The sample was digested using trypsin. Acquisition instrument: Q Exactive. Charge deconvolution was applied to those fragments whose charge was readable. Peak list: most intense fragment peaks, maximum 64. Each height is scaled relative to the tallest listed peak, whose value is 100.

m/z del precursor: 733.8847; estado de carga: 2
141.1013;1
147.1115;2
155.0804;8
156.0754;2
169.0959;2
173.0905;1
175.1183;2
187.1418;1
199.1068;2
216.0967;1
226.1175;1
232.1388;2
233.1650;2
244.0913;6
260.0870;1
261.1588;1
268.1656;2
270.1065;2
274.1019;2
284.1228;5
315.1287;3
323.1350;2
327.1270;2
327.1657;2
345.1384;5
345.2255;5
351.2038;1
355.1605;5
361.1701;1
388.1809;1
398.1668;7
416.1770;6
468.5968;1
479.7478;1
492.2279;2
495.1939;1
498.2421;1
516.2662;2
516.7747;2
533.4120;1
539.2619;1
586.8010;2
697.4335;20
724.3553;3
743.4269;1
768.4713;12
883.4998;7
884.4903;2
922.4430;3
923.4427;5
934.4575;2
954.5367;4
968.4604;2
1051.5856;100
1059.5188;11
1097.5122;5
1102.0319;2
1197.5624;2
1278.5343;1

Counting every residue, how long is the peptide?
16 amino acid residues.

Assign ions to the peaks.
y1 at 175.1183, y2 at 232.1388, y3 at 345.2255, y7 at 697.4335, y8 at 768.4713, y9 at 883.4998, y10 at 954.5367, y11 at 1051.5856, b2 at 173.0905, b4 at 345.1384, b5 at 416.1770, b2-H2O at 155.0804, b3-H2O at 270.1065, b4-H2O at 327.1270, b5-H2O at 398.1668, a5 at 388.1809, int. AP-CO at 141.1013, int. AP at 169.0959, int. GAP at 226.1175, int. DGA at 244.0913, int. APV at 268.1656, int. TDG at 274.1019, int. PAD at 284.1228, int. APAD at 355.1605

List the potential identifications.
{"ATDGAPADAPVGVLGR": "99%"}

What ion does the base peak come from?
The peak at m/z 1051.5856 is assigned to y11, which represents the last 11 residues (PADAPVGVLGR), charge 1+.